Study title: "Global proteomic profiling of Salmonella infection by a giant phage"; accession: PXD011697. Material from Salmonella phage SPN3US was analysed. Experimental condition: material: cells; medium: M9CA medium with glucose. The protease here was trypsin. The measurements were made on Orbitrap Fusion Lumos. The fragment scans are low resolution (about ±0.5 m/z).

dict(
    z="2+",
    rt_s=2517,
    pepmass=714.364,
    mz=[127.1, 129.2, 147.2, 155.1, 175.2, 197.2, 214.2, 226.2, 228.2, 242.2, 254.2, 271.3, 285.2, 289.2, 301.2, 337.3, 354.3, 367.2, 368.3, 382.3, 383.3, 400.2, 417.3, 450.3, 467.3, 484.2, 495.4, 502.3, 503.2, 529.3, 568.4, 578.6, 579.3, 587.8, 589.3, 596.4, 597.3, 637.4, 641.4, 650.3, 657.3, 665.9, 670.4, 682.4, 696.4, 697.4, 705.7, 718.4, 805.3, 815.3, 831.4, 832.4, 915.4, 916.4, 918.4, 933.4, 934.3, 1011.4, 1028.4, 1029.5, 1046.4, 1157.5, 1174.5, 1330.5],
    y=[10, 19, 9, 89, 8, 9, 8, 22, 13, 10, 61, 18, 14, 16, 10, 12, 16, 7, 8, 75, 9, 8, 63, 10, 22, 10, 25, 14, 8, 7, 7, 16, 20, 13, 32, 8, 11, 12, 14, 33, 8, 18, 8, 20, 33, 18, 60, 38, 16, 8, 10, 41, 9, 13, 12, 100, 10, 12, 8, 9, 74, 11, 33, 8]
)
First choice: PGVQLTNEGDNRK
ID confidence: near certain
PTMs: none | Calculated mass: 1426.7165 Da | Specificity: one end was not made by the enzyme | Residues the ladder does not order: G9-D10, N11-R12
Peak identities:
147.2 y1
417.3 y3
589.3 y5
718.4 y6
832.4 y7
933.4 y8
1046.4 y9
1174.5 y10
587.8 y10^2+
637.4 y11^2+
1330.5 y12
665.9 y12^2+
155.1 b2
254.2 b3
382.3 b4
495.4 b5
596.4 b6
1011.4 b10
641.4 b12^2+
129.2 y1-H2O
285.2 y2-H2O
400.2 y3-NH3
1029.5 y9-NH3
579.3 b6-NH3
127.1 a2
226.2 a3
354.3 a4
568.4 a6
682.4 a7
467.3 a5 or y8^2+
705.7 precursor-H2O^2+
383.3 b4 13C
934.3 y8 13C